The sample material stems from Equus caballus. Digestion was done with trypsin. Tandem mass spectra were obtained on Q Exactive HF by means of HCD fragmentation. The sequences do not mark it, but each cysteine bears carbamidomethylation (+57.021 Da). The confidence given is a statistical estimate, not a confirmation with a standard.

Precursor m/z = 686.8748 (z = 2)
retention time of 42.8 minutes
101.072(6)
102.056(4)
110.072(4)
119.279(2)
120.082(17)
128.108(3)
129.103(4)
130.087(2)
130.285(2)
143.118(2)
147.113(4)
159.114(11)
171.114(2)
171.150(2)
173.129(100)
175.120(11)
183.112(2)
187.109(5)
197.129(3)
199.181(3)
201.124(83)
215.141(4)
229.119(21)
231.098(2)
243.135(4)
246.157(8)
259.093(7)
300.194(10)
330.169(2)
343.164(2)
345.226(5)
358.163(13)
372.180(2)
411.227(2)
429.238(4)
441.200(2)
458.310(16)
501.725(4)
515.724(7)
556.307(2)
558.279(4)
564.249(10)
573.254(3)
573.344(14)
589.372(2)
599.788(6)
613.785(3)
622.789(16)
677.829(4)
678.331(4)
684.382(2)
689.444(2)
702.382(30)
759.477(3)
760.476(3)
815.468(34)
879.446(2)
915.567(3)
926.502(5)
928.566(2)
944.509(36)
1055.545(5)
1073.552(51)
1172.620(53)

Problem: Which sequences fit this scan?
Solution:
1. TVVEEIEDLVAR: almost certain, 99%

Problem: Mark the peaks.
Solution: y1 175.120, y2 246.157, y3 345.226, y4 458.310, y5 573.344, y6 702.382, y7 815.468, y8 944.509, y9 1073.552, y10 1172.620, b2 201.124, b3 300.194, b4 429.238, b5 558.279, y5-NH3 556.307, y8-H2O 926.502, y9-H2O 1055.545, b2-H2O 183.112, b4-H2O 411.227, a2 173.129, internal VA-CO 143.118, internal VA 171.114, internal EI-CO 215.141, internal VE 229.119, internal EE-CO 231.098, internal EI 243.135, internal EE 259.093, internal VEE 358.163, internal EEI 372.180, Imm-E 102.056

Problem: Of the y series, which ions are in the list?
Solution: y1, y2, y3, y4, y5, y6, y7, y8, y9 and y10.

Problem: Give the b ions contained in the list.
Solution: b2, b3, b4 and b5.

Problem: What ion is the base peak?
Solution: Ion: a2. m/z: 173.129. Corresponds to the first 2 residues (TV), charge 1+, minus CO.

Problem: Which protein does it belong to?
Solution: Dolichyl-diphosphooligosaccharide--protein glycosyltransferase subunit 2 (RPN2, A0A3Q2HJG0), residues 179 to 190 (shared; other genes: 1).